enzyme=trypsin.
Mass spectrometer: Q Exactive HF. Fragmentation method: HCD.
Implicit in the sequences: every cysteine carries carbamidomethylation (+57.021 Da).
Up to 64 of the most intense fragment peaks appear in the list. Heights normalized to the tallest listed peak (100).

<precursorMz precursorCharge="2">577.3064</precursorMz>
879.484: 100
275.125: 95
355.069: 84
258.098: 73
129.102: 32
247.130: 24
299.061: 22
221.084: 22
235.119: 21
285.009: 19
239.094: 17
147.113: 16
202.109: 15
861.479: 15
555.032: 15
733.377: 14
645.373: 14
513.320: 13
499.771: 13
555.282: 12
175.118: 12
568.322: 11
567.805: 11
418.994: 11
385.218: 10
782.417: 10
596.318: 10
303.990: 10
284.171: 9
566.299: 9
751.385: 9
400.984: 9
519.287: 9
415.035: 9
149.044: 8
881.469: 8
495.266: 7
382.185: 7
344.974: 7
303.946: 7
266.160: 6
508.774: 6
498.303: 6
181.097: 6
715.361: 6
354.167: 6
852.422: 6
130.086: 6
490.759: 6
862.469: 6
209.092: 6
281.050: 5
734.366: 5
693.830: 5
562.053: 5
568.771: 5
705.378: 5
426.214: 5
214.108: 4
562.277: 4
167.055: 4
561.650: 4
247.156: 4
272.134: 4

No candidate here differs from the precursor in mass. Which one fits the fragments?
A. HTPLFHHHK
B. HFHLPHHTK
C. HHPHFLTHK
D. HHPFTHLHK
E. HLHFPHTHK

The answer is C.

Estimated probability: 0.99
Fragment matches:
129.10	y1-H2O+
130.09	y1-NH3+
147.11	y1+
247.13	a2+
266.16	y2-H2O+
275.13	b2+
284.17	y2+
354.17	b3-H2O+
382.19	int PHF
385.22	y3+
498.30	y4+
499.77	y8-H2O++
508.77	y8++
596.32	int PHFLT
645.37	y5+
733.38	int PHFLTH
751.39	b6-H2O+
852.42	b7-H2O+
861.48	y7-H2O+
879.48	y7+